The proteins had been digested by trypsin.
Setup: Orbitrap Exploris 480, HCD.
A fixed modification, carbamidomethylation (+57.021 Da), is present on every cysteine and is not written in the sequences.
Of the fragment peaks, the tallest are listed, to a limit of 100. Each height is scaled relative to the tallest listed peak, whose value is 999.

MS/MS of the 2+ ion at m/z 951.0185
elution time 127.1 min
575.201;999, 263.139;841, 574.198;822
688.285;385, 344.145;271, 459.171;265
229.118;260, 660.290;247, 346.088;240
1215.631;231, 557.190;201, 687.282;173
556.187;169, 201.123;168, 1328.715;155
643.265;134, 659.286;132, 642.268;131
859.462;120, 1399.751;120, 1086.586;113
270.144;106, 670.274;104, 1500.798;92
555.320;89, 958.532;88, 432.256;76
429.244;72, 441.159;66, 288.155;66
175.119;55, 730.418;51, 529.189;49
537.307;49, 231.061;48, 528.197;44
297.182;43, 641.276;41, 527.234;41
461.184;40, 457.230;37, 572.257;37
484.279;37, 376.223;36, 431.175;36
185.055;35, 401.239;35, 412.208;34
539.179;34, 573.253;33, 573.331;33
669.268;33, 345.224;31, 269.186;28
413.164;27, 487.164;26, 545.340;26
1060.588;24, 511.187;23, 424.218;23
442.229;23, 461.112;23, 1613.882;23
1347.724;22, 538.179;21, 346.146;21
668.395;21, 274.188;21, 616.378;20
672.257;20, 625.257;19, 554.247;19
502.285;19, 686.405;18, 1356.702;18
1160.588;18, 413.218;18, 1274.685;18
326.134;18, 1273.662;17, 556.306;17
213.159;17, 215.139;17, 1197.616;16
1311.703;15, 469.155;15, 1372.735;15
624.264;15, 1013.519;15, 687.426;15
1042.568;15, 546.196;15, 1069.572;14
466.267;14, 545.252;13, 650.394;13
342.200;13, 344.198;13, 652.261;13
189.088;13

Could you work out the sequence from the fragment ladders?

Neutral mass 1900.022 Da (precursor m/z 951.0185, 2+).

y series | from C-terminus | start H2O + H+ (19.018):
y1 175.119: +156.101 = R
y2 274.188: +99.069 = V
y3 345.224: +71.036 = A
y4 432.256: +87.032 = S
y5 545.340: +113.084 = L/I
y6 616.378: +71.038 = A
y7 730.418: +114.040 = N
y8 859.462: +129.044 = E
y9 958.532: +99.070 = V
y10 1086.586: +128.054 = Q
y11 1215.631: +129.045 = E
y12 1328.715: +113.084 = L/I
y13 1399.751: +71.036 = A
y14 1500.798: +101.047 = T
y15 1613.882: +113.084 = L/I
Last y -> MH+ (whole peptide): 287.15 = perhaps M + R (order unknown)

b ions in order from the N-terminus, measured from a proton (1.007):
b2 189.088: +188.081 = perhaps G + M, or S + T (order unknown)
b3 288.155: +99.067 = V
b4 401.239: +113.084 = L/I
b5 502.285: +101.046 = T
b7 686.405: +184.120 = perhaps A + L/I (order unknown)
b(n) 1042.568: +356.163 = an open gap
b(n) 1356.702: +314.134 = perhaps Q + W (order unknown)

The steps fix {188.081}VLTALEQVENALSAVR, where a mass stands for residues that they leave open. Mass does not tell L from I, so L stands for either.

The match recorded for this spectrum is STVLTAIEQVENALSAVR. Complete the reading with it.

- ST: calculated 188.080, observed 188.081
Whole peptide: calculated 1900.027 Da, measured 1900.022.

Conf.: 99%
Interpreted peaks: 175.119 [y1+] | 189.088 [b2+] | 270.144 [b3-H2O+] | 274.188 [y2+] | 288.155 [b3+] | 345.224 [y3+] | 401.239 [b4+] | 432.256 [y4+] | 484.279 [b5-H2O+] | 502.285 [b5+] | 545.340 [y5+] | 616.378 [y6+] | 668.395 [b7-H2O+] | 686.405 [b7+] | 730.418 [y7+] | 859.462 [y8+] | 958.532 [y9+] | 1042.568 [b10+] | 1069.572 [y10-NH3+] | 1086.586 [y10+] | 1197.616 [y11-H2O+] | 1215.631 [y11+] | 1328.715 [y12+] | 1356.702 [b13+] | 1399.751 [y13+] | 1500.798 [y14+] | 1613.882 [y15+]